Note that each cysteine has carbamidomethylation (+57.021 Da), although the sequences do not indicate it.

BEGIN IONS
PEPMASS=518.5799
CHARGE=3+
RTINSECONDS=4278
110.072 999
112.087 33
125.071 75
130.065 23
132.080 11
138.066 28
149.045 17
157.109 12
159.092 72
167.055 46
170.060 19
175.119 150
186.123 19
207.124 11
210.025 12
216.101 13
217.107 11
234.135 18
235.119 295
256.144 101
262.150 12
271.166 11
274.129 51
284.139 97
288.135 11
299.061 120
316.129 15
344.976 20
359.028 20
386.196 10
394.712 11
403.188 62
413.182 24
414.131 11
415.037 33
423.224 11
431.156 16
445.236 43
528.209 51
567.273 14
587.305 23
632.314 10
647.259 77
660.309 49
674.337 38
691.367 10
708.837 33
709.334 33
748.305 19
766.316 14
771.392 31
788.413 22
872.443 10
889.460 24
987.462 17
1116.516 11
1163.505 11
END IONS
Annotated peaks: 175.119 -> y1; 691.367 -> y5; 788.413 -> y6; 394.712 -> y6(2+); 889.460 -> y7; 445.236 -> y7(2+); 567.273 -> y9(2+); 660.309 -> y10(2+); 708.837 -> y11(2+); 235.119 -> b2; 766.316 -> b6; 157.109 -> y1-H2O; 587.305 -> y4-NH3; 674.337 -> y5-NH3; 771.392 -> y6-NH3; 386.196 -> y6-NH3(2+); 872.443 -> y7-NH3; 987.462 -> y8-NH3; 1116.516 -> y9-NH3; 217.107 -> b2-H2O; 403.188 -> b3-H2O; 647.259 -> b5-H2O; 748.305 -> b6-H2O; 207.124 -> a2; 256.144 -> PW-CO internal; 284.139 -> PW internal; 288.135 -> WE-CO internal; 316.129 -> WE internal; 413.182 -> PWE internal; 431.156 -> WED internal; 528.209 -> PWED internal; 110.072 -> Imm-H; 112.087 -> Imm-R-NH3; 159.092 -> Imm-W; 709.334 -> y11(2+)+i
Top hit: HPWEDTPSSWRR
Match confidence: 99%
Formula: C69H96N22O20; Mass error: +0.5 ppm; Intensity explained: 81%; Backbone bonds with an ion: 7 of 11; Residues the ladder does not order: E4-D5, S8-R11

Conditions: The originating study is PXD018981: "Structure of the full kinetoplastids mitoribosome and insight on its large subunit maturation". Organisms in this study: Leishmania tarentolae and Trypanosoma cruzi cruzi. Proteins were cut into peptides with trypsin. MS instrument: Q Exactive.